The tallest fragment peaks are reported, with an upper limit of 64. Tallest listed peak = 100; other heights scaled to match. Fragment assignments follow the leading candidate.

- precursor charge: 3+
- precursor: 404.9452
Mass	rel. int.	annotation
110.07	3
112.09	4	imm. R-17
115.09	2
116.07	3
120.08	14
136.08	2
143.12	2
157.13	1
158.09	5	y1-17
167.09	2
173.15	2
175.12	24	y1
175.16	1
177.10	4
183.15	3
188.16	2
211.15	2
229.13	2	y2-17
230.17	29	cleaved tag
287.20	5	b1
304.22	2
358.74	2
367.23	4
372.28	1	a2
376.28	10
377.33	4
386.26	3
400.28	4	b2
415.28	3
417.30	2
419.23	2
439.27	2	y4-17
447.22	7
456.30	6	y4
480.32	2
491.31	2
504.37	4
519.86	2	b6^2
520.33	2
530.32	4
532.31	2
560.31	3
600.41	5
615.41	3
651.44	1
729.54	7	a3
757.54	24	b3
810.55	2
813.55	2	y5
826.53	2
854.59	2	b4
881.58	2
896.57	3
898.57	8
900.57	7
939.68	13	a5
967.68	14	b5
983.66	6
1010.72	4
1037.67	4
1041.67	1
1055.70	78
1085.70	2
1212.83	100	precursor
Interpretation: (+229.16)-GLK(+229.16)PLAR [99%]
Modified residues: a TMT 6/10/11-plex tag on the N-terminus and a TMT 6/10/11-plex tag on K3; Mass error: +1.5 ppm; Cleavages seen: 6 of 6; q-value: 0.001; Protein match: Beta-ketothiolase BktB (bktB, Q0KBP1); Residues: 270-276; Order taken from the database: none

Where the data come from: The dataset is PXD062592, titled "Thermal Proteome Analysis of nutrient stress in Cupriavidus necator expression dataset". The biological material was derived from Cupriavidus necator H16. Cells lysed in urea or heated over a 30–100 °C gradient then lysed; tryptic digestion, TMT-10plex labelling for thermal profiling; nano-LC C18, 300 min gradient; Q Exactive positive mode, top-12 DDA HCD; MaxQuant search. Experimental condition: strain: H16; material: cells. Digestion enzyme: trypsin. The instrument used was Q Exactive. Peaks come from MaxQuant's processed lists, in which most multiply charged fragments are given as 1+.